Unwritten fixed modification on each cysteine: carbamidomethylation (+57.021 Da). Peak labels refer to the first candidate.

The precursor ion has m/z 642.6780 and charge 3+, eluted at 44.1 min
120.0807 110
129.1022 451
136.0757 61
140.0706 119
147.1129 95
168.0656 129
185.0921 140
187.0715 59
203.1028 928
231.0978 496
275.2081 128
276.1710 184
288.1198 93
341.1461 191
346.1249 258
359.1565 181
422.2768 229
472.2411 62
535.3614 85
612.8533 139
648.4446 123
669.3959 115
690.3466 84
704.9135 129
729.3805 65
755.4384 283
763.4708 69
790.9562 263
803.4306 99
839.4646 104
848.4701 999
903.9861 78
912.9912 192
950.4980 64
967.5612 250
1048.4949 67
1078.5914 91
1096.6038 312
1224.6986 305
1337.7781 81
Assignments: y1+ +K = 147.1129 | y2+ +K = 275.2081 | y3+ +F = 422.2768 | y4+ +I = 535.3614 | y5+ +L = 648.4446 | y6+ +D = 763.4708 | y8+ +GF = 967.5612 | y9+ +E = 1096.6038 | y10+ +K = 1224.6986 | y10++ = 612.8533 | y11+ +I = 1337.7781 | y11++ = 669.3959 | y12++ +A = 704.9135 | y13++ +T = 755.4384 | y14++ +A = 790.9562 | y15++ +D = 848.4701 | y16++ +E = 912.9912 | b2+ +TE = 231.0978 | b3+ +D = 346.1249 | y1-H2O+ = 129.1022 | y9-H2O+ = 1078.5914 | y15-H2O++ = 839.4646 | y16-H2O++ = 903.9861 | a2+ = 203.1028 | internal DA = 187.0715 | internal FK = 276.1710 | internal DAT = 288.1198 | internal DATA = 359.1565 | immonium F = 120.0807
Sequence: TEDATAIKEGFDLIFKK
Chance of being right: 99%
Calculated mass: 1925.0146 Da; Matched intensity: 86%; Bonds covered: 15 of 16; Order not shown by the fragments: G10-F11

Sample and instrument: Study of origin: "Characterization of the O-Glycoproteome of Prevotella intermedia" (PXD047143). Taxonomy: Prevotella intermedia ATCC 25611 = DSM 20706. Sample conditions: strain: ATCC 25611. The digest was prepared with trypsin. Mass spectrometer used: Orbitrap Fusion Lumos.